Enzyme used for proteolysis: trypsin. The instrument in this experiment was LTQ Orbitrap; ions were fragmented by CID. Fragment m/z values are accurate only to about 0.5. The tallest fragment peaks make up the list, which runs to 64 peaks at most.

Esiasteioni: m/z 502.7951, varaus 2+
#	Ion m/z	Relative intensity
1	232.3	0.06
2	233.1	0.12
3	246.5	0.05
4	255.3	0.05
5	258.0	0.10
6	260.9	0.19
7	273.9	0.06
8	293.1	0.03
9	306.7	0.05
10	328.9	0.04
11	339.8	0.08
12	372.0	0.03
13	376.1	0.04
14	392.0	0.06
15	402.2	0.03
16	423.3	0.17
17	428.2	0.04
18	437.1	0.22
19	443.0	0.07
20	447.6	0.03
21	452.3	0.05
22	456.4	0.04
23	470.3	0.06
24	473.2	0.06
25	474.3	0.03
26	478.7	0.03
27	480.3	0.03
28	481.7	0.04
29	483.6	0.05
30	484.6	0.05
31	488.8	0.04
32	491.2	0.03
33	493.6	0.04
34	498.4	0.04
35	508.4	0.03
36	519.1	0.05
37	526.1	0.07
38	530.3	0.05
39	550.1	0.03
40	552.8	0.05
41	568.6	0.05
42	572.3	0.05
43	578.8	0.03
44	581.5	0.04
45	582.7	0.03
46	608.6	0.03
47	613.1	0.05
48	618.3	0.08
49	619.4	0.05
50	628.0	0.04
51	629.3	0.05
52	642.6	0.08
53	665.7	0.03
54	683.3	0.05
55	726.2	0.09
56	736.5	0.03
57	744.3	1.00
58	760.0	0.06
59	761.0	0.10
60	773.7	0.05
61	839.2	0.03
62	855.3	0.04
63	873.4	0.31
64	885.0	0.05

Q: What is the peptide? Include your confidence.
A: FIDVRELI
Certainty: 0.98

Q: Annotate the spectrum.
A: 629.3 y5; 744.3 y6; 260.9 b2; 376.1 b3; 873.4 b7; 437.1 b7++; 726.2 y6-H2O; 613.1 b5-H2O; 855.3 b7-H2O; 233.1 a2

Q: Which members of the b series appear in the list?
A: b2, b3 and b7.